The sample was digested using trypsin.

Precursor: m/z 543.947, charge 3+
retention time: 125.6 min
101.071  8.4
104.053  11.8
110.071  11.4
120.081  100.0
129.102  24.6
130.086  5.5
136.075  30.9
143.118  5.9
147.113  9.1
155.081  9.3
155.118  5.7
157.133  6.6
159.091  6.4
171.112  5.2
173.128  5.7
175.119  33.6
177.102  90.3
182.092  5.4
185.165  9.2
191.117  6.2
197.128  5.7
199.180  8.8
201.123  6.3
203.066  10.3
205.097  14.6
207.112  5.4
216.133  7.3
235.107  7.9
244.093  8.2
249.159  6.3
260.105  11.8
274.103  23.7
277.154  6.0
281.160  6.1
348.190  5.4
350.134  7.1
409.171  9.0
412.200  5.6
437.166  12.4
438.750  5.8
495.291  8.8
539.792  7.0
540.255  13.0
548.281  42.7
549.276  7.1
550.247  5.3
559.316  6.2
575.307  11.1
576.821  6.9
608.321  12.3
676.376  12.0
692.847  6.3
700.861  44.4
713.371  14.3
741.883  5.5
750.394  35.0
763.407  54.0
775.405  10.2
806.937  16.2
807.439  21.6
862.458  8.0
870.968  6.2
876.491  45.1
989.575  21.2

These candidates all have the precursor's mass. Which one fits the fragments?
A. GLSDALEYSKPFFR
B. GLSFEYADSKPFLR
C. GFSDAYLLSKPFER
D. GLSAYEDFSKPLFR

C, sequence GFSDAYLLSKPFER.

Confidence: 0.99
Labelled peaks: 120.081 [imm F]; 136.075 [imm Y]; 173.128 [int. LS-28]; 175.119 [y1]; 177.102 [a2]; 201.123 [int. LS]; 203.066 [int. SD]; 205.097 [b2]; 207.112 [int. FS-28]; 216.133 [int. SK]; 235.107 [int. FS]; 249.159 [int. YL-28]; 274.103 [int. SDA]; 277.154 [int. YL]; 348.190 [int. AYL]; 350.134 [int. FSD]; 437.166 [int. SDAY]; 438.750 [y7^2]; 495.291 [y8^2]; 548.281 [y4]; 576.821 [y9^2]; 676.376 [y5]; 713.371 [y12^2]; 763.407 [y6]; 876.491 [y7]; 989.575 [y8]